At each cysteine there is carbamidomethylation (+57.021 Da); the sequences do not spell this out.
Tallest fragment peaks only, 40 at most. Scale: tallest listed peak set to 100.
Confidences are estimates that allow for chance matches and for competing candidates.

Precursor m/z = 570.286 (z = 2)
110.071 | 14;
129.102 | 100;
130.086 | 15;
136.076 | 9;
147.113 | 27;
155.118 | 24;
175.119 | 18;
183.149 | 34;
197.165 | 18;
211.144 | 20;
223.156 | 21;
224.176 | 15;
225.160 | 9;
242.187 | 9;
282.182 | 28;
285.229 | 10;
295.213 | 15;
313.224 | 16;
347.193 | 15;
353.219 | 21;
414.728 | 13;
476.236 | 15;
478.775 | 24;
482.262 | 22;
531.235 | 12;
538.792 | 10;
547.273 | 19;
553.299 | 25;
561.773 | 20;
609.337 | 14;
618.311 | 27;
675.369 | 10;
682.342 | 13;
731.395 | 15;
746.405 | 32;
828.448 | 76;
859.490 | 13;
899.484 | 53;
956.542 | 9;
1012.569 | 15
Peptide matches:
* RMQDAYSLR: strong, 90%
Chemical formula: C47H78N16O15S; Calculated monoisotopic mass: 1138.5553 Da; Matched intensity: 8%; Bonds covered: 2 of 8; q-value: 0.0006
Fragment assignments: y1 (175.119) | y5 (609.337) | b4 (531.235) | p-NH3++ (561.773) | immonium Y (136.076)
Probable second peptide in the scan: LAPLAAEAEKK [z=2] - y1 (147.113) | b3 (282.182) | y6 (675.369) | y7 (746.405) | y8 (859.490) | y9 (956.542)

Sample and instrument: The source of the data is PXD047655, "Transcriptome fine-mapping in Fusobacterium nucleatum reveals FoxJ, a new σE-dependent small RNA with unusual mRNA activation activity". Sample origin: Fusobacterium nucleatum subsp. nucleatum ATCC 23726. Conditions of this sample: strain: ATCC 23726; material: cells; genome: NZ_CP028109.1. Digestion: trypsin. The measurements used Orbitrap Fusion as the mass spectrometer and HCD for fragmentation.